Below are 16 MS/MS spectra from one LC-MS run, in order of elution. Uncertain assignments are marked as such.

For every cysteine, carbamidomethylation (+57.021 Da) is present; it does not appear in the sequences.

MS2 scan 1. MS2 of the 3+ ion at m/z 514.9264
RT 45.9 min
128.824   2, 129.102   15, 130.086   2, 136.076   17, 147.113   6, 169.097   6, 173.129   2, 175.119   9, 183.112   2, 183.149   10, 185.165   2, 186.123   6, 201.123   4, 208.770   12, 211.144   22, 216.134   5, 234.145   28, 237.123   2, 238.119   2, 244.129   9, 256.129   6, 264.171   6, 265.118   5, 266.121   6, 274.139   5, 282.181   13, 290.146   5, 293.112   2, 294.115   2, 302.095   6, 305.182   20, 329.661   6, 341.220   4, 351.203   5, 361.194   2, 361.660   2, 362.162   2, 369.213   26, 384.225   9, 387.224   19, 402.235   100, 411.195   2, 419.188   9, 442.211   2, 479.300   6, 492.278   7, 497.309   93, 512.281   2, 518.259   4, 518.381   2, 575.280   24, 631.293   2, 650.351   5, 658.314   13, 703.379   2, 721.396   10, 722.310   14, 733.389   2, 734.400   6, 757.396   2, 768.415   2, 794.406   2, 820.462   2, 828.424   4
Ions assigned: {"y1": 175.119, "y2": 290.146, "y3": 419.188, "y4": 518.259, "y5": 575.280, "y6": 722.310, "y6^2+": 361.660, "y7^2+": 411.195, "b2": 186.123, "b6": 650.351, "b7": 721.396, "b7^2+": 361.194, "b8": 820.462, "y6-CH4SO": 658.314, "y6-CH4SO^2+": 329.661, "y8-CH4SO": 828.424, "b2-NH3": 169.097, "b4-NH3": 369.213, "b7-H2O": 703.379, "Imm-Y": 136.076, "y6^2+ isotope": 362.162}
Leading candidate: GKVTTYAVM[Oxidation]GVEDR selected as M+1
Match confidence: very high

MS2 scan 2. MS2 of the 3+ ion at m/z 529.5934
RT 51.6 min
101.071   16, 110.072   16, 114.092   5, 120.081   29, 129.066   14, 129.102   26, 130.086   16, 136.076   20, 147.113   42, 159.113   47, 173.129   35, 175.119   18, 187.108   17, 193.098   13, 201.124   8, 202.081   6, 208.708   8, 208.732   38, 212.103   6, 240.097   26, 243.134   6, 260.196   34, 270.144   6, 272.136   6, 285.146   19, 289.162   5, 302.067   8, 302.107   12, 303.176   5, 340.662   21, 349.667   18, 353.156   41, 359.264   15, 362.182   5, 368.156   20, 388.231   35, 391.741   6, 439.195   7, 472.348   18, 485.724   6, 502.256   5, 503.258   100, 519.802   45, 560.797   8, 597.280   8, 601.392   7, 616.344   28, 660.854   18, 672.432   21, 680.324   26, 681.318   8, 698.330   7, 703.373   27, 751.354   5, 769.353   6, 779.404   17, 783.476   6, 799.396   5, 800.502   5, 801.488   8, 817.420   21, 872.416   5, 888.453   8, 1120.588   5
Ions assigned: {"y1": 175.119, "y2": 289.162, "y3": 388.231, "y4": 503.258, "y5": 616.344, "y6": 703.373, "y7": 817.420, "y8": 888.453, "b3": 353.156, "b5": 597.280, "b6": 698.330, "b6^2+": 349.667, "b7": 769.353, "b9^2+": 485.724, "y2-NH3": 272.136, "y7-H2O": 799.396, "b6-H2O": 680.324, "b6-H2O^2+": 340.662, "b7-H2O": 751.354, "Imm-Q": 101.071, "Imm-H": 110.072, "Imm-F": 120.081}
Leading candidate: HSQPFTANSIDVNR selected as M+1
Match confidence: very high

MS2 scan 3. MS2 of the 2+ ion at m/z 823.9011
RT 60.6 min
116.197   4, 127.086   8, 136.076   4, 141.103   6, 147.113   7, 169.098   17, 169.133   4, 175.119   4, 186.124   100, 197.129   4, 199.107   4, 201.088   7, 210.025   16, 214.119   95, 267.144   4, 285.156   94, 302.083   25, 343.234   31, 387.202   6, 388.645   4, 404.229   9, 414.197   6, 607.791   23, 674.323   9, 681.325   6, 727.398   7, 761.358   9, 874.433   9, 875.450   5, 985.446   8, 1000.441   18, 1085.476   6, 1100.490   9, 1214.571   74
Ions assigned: {"y1": 175.119, "y6": 674.323, "y7": 761.358, "y8": 874.433, "y11": 1214.571, "y11^2+": 607.791, "y12^2+": 681.325, "b2": 214.119, "b3": 285.156, "y10-NH3": 1100.490, "b3-H2O": 267.144, "a2": 186.124}
Leading candidate: VNAFPNELSGGEQQR selected as M+1
Match confidence: very high

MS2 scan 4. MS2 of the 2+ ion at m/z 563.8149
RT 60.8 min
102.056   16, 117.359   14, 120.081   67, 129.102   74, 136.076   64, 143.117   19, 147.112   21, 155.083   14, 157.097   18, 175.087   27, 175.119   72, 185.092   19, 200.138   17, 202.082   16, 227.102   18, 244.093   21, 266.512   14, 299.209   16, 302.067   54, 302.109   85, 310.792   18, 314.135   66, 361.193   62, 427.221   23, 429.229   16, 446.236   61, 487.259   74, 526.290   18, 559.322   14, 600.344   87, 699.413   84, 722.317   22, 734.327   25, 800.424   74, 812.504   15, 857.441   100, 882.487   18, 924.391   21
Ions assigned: {"y1": 175.119, "y5": 487.259, "y6": 600.344, "y7": 699.413, "y8": 812.504, "b2": 185.092, "b3": 314.135, "b4": 427.221, "b5": 526.290, "a2": 157.097, "Imm-E": 102.056}
Leading candidate: SPEIVIGTPGR selected as M+1
Match confidence: very high

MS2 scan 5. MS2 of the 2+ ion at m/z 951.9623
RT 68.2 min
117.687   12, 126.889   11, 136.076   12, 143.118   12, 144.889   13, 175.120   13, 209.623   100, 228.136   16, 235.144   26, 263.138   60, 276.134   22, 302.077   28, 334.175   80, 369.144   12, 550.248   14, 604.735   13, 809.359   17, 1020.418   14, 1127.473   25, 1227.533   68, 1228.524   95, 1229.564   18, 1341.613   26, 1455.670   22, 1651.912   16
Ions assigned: {"y6": 550.248, "y9": 809.359, "y13": 1227.533, "b2": 263.138, "b3": 334.175, "a2": 235.144, "Imm-Y": 136.076}
Leading candidate: VYALNITDTTASTDSGSGK selected as M+2
Match confidence: high

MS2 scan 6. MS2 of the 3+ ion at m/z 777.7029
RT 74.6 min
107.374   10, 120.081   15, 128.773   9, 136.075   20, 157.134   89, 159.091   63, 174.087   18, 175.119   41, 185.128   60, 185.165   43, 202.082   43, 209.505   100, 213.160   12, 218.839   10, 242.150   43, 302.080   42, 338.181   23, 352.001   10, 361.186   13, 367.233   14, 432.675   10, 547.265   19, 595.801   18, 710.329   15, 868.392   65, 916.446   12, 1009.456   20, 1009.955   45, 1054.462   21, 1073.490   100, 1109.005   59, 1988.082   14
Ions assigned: {"y1": 175.119, "y16^2+": 1009.456, "y18^2+": 1073.490, "y19^2+": 1109.005, "b2": 185.128, "b3": 242.150, "a2": 157.134, "Imm-Y": 136.075, "y16^2+ isotope": 1009.955}
Leading candidate: IAGATSDEIYRDYLQTNEDR selected as M+1
Match confidence: high

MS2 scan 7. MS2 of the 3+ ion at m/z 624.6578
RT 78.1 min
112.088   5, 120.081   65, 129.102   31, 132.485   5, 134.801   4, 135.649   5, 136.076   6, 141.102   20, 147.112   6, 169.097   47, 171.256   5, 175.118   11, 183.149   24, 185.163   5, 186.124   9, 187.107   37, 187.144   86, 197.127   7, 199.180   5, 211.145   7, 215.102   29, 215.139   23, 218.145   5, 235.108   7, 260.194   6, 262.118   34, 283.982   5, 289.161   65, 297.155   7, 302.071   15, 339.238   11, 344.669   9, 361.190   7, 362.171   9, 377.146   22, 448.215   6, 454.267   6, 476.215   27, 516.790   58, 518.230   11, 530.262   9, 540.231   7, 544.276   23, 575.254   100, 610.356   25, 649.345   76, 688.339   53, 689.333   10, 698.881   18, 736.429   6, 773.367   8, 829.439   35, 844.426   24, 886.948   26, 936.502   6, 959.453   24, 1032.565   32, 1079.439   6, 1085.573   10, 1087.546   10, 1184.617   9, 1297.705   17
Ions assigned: {"y1": 175.118, "y2": 289.161, "y4": 518.230, "y5": 575.254, "y6": 688.339, "y6^2+": 344.669, "y8": 844.426, "y9": 959.453, "y10": 1087.546, "y10^2+": 544.276, "y12^2+": 649.345, "y13^2+": 698.881, "y15^2+": 829.439, "y16^2+": 886.948, "b2": 215.102, "b3": 362.171, "b4": 476.215, "b10": 1085.573, "b11": 1184.617, "b12": 1297.705, "a2": 187.107, "a4": 448.215, "internal PI-CO": 183.149, "internal VP": 197.127, "internal PI": 211.145, "internal FN": 262.118, "internal PIK": 339.238, "internal DFN": 377.146, "internal PIKN[Deamidated]": 454.267, "internal PIKN[Deamidated]GV": 610.356, "Imm-R-NH3": 112.088, "Imm-F": 120.081}
Leading candidate: VDFNVPIKN[Deamidated]GVIGNDNR
Match confidence: very high

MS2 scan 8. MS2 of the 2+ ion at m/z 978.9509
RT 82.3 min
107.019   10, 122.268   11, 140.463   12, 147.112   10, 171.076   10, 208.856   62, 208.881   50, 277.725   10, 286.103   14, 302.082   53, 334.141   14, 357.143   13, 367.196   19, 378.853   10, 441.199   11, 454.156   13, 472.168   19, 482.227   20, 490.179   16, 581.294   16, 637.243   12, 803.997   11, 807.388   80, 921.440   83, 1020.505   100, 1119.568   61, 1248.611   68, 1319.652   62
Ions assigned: {"y1": 147.112, "y3": 367.196, "y4": 482.227, "y5": 581.294, "y7": 807.388, "y8": 921.440, "y9": 1020.505, "y10": 1119.568, "y11": 1248.611, "y12": 1319.652, "b5": 490.179, "b6": 637.243, "b4-H2O": 357.143, "b5-H2O": 472.168, "internal DFA": 334.141, "internal PEVD": 441.199}
Leading candidate: ADSTDFAEVVNPEVDGYK selected as M+1
Match confidence: very high

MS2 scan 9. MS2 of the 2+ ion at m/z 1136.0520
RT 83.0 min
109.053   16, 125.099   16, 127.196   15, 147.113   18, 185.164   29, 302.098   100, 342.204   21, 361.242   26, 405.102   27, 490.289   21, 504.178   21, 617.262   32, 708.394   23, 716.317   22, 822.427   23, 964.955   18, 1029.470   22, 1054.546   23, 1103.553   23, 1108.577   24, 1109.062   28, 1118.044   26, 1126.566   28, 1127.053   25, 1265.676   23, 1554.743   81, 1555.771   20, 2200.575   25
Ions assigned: {"y1": 147.113, "y3": 361.242, "y4": 490.289, "y6": 708.394, "y7": 822.427, "y11": 1265.676, "y14": 1554.743, "y17^2+": 964.955, "y18^2+": 1029.470, "b3": 342.204, "b5": 617.262, "b6": 716.317, "a2": 185.164, "parent-NH3^2+": 1127.053, "internal VECD": 504.178}
Leading candidate: LVECDVSSDDSIKNAFETIK selected as M+1
Match confidence: very high

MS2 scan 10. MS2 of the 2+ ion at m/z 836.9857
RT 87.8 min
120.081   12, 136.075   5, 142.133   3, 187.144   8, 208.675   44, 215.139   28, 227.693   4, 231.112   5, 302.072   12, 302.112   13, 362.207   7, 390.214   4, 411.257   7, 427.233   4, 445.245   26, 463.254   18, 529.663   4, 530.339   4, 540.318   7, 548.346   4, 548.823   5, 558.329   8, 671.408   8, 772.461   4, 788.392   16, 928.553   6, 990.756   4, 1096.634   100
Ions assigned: {"y6": 671.408, "y7": 772.461, "y9": 928.553, "y11": 1096.634, "y11^2+": 548.823, "b2": 215.139, "b3": 362.207, "b4": 463.254, "b4-H2O": 445.245, "b5-H2O": 558.329, "a2": 187.144, "Imm-F": 120.081}
Leading candidate: TLFTLPAGVTPGKLEK selected as M+1
Match confidence: high

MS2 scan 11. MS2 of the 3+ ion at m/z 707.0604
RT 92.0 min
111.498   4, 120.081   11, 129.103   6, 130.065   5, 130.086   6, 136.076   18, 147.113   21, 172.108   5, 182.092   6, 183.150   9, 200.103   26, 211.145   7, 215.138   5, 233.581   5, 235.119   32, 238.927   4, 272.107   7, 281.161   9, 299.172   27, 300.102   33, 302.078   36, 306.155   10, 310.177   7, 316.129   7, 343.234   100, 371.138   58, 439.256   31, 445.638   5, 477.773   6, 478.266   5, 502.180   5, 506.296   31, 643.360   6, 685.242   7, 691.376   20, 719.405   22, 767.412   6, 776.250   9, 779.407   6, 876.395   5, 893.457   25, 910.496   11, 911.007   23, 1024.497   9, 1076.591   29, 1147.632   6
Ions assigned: {"y1": 147.113, "y2": 310.177, "y10": 1076.591, "y11": 1147.632, "y13^2+": 691.376, "y17^2+": 910.496, "b2": 200.103, "b3": 299.172, "y1-H2O": 129.103, "y1-NH3": 130.086, "b2-H2O": 182.092, "b3-H2O": 281.161, "b7-H2O": 719.405, "a2": 172.108, "internal PHA": 306.155, "internal PLLD": 439.256, "Imm-Y": 136.076}
Leading candidate: QAVPLLDPHAPLVGTGIEYK selected as M+1
Match confidence: low
Also possible: QAVPLIDPHAPLVGTGIEYK selected as M+1 (very low)
I/L variants: identical fragment masses.

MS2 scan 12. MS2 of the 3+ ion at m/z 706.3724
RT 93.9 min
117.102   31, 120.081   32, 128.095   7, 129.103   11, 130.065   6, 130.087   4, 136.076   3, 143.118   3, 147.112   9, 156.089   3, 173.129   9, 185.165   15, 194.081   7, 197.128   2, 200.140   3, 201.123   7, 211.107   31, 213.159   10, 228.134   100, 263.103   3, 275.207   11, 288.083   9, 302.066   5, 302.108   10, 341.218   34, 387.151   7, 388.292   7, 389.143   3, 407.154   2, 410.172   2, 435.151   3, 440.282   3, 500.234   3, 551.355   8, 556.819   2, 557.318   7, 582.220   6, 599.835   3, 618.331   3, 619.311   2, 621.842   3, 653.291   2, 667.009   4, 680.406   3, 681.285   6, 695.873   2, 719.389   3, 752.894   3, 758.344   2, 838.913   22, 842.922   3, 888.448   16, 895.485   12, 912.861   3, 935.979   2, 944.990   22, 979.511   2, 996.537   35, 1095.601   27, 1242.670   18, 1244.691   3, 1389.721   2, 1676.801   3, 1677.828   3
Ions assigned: {"y1": 147.112, "y2": 275.207, "y3": 388.292, "y4": 551.355, "y5": 680.406, "y7": 895.485, "y8": 996.537, "y9": 1095.601, "y10": 1242.670, "y10^2+": 621.842, "y12^2+": 752.894, "y14": 1676.801, "y14^2+": 838.913, "y15^2+": 888.448, "y16^2+": 944.990, "b2": 228.134, "b3": 341.218, "b4": 440.282, "y1-H2O": 129.103, "y1-NH3": 130.087, "y8-NH3": 979.511, "y16-H2O^2+": 935.979, "b2-NH3": 211.107, "a2": 200.140, "internal VT-CO": 173.129, "internal LV-CO": 185.165, "internal VT": 201.123, "internal LV": 213.159, "internal DF": 263.103, "internal GDD": 288.083, "internal VGDD": 387.151, "internal DFF": 410.172, "internal GDDF": 435.151, "Imm-F": 120.081, "Imm-Y": 136.076}
Leading candidate: VQLVGDDFFVTNTEYLKK selected as M+1
Match confidence: very high

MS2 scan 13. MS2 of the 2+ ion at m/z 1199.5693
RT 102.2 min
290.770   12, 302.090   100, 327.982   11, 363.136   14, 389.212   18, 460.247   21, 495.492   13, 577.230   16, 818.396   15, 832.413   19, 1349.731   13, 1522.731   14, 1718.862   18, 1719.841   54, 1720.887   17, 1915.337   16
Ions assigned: {"y3": 389.212, "y4": 460.247, "y8": 832.413, "y14": 1522.731, "y16": 1718.862, "b5": 577.230}
Leading candidate: SEVNM[Oxidation]TPVFSIDLDTGDVANQK selected as M+2
Match confidence: high

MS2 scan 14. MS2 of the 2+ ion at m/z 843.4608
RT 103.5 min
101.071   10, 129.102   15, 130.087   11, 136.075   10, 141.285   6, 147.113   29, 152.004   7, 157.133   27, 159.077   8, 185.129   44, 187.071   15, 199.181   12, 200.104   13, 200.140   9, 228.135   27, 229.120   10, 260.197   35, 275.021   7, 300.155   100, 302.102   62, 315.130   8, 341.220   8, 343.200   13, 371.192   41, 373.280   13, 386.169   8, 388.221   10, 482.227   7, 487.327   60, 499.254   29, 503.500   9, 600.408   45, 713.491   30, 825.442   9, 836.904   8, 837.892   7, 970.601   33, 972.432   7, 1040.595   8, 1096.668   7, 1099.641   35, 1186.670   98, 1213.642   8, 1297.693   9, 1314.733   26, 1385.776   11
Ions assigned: {"y1": 147.113, "y2": 260.197, "y3": 373.280, "y4": 487.327, "y5": 600.408, "y6": 713.491, "y8": 970.601, "y9": 1099.641, "y10": 1186.670, "y11": 1314.733, "y12": 1385.776, "b2": 185.129, "b3": 300.155, "b4": 371.192, "b5": 499.254, "b9": 972.432, "y1-H2O": 129.102, "y1-NH3": 130.087, "y11-NH3": 1297.693, "b5-NH3": 482.227, "a2": 157.133, "a4": 343.200, "internal AD-CO": 159.077, "internal AD": 187.071, "internal AQ": 200.104, "internal IN-CO": 200.140, "internal IN": 228.135, "internal DAQ": 315.130, "internal IIN": 341.220, "internal ADAQ": 386.169, "Imm-Q": 101.071}
Leading candidate: LADAQSEQEIINLLK selected as M+1
Match confidence: very high

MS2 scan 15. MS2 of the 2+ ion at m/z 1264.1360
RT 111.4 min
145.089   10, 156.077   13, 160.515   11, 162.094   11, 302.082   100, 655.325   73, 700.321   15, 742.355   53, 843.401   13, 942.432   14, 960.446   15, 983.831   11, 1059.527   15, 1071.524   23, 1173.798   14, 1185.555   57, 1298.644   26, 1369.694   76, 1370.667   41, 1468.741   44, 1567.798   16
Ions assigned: {"y1": 156.077, "y6": 655.325, "y7": 742.355, "y8": 843.401, "y10": 1071.524, "y11": 1185.555, "y12": 1298.644, "y13": 1369.694, "y14": 1468.741, "y15": 1567.798, "b9": 960.446, "b10": 1059.527, "b7-H2O": 700.321, "b9-H2O": 942.432}
Leading candidate: IAETSESLEVVAINDLTSPAM[Oxidation]LAH
Match confidence: high

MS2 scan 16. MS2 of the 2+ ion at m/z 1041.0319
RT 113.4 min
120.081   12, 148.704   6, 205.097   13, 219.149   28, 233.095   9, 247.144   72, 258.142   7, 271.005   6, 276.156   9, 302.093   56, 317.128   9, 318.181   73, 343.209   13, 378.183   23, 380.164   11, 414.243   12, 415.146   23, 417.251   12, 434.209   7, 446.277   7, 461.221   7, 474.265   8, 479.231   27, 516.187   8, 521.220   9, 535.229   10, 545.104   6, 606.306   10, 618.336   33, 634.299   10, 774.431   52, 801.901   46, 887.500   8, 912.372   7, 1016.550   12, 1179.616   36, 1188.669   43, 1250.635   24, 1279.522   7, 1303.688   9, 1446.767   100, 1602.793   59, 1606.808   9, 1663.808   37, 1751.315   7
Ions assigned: {"y3": 343.209, "y4": 414.243, "y6": 618.336, "y8": 774.431, "y9": 887.500, "y10": 1016.550, "y11": 1179.616, "y12": 1250.635, "y14": 1446.767, "y15": 1606.808, "y16": 1663.808, "b2": 205.097, "b3": 318.181, "b4": 417.251, "b5": 474.265, "b6": 634.299, "a5": 446.277, "a6": 606.306, "internal VGC": 317.128, "Imm-F": 120.081}
Leading candidate: GFIVGCPVAYELGVGFAPAR selected as M+1
Match confidence: high

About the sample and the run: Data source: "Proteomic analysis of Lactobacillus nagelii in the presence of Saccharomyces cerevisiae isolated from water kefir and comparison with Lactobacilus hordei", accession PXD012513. The sample: organism: Liquorilactobacillus hordei; strain: TMW 1.1822; material: whole culture cells; treatment: none (single culture); time: 10 hour; medium: water kefir medium. Enzymatic digestion was performed using trypsin. Peptides were fragmented with HCD and the spectra were recorded on Q Exactive HF.